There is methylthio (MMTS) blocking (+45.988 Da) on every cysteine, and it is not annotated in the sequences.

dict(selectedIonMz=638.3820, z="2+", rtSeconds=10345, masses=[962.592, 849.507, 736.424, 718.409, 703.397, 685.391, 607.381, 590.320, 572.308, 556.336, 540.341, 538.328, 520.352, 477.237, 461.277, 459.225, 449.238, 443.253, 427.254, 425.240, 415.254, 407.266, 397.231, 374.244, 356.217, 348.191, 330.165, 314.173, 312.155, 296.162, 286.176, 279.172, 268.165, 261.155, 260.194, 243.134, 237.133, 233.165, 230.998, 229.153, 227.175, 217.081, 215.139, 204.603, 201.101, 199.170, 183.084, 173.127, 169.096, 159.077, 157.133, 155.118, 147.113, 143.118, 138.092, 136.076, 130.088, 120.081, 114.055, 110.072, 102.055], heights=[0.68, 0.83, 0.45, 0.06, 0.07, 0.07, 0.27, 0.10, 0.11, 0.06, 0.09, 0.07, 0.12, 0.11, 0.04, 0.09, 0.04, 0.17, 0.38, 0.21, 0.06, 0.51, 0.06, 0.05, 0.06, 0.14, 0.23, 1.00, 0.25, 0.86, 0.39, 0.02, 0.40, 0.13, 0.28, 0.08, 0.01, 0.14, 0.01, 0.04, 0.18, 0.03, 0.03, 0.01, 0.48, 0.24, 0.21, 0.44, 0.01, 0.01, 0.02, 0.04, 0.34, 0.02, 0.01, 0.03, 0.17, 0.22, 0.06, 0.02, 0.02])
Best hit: [Acetyl]-ASIILESIFLK (confidence 0.99)
Chemical formula: C61H102N12O17
Precursor mass error: +0.7 ppm
Explained intensity: 72%
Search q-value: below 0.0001
Order not shown by the fragments: S2-I3
Fragment matches:
Imm-E	102.055
b1	114.055
Imm-F	120.081
y1-NH3	130.088
y1	147.113
internal LE-CO	215.139
internal ES	217.081
internal II	227.175
internal LE	243.134
y2	260.194
a3	286.176
b3-H2O	296.162
internal LES-H2O	312.155
b3	314.173
internal LES	330.165
internal SIF	348.191
internal ILE	356.217
internal IFL	374.244
y3	407.266
b4	427.254
internal ILES	443.253
internal SIFL	461.277
internal ESIF	477.237
y4	520.352
b5	540.341
y5	607.381
y6-H2O	718.409
y6	736.424
y7	849.507
y8	962.592

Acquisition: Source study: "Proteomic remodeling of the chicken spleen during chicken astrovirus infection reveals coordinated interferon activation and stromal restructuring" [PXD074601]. The sample was prepared from Gallus gallus. Conditions of this sample: strain: specific-pathogen-free White Leghorn; material: spleen; time: 4 days post-infection. Enzymatic digestion was performed using trypsin. Tandem mass spectra were obtained on Q Exactive.